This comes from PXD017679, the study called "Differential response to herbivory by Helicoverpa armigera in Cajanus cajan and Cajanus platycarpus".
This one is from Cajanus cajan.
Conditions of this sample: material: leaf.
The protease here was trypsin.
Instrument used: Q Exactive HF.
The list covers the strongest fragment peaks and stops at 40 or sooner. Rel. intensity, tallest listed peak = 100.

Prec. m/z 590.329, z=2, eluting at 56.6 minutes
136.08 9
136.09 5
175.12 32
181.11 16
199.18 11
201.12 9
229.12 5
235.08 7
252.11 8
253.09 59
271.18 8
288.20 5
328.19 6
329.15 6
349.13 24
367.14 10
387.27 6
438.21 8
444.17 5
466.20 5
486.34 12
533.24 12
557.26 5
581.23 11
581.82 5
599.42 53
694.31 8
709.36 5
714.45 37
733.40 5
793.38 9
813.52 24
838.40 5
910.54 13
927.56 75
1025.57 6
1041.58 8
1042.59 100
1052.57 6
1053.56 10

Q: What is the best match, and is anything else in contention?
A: HDNVDIVVIR [0.99]

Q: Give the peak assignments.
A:
175.12: y1
288.20: y2
387.27: y3
486.34: y4
599.42: y5
714.45: y6
813.52: y7
927.56: y8
1042.59: y9
253.09: b2
367.14: b3
466.20: b4
581.23: b5
694.31: b6
793.38: b7
271.18: y2-NH3
910.54: y8-NH3
1025.57: y9-NH3
235.08: b2-H2O
349.13: b3-H2O
438.21: a4
581.82: precursor-NH3++
201.12: int. DI-CO
229.12: int. DI
328.19: int. VDI
329.15: int. DNV
444.17: int. DNVD

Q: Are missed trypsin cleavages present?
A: Zero missed sites.

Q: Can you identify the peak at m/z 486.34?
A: The peak at m/z 486.34 is y4: the last 4 residues (VVIR), charge 1+.

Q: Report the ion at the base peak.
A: The ion y9 accounts for m/z 1042.59: the last 9 residues (DNVDIVVIR), charge 1+.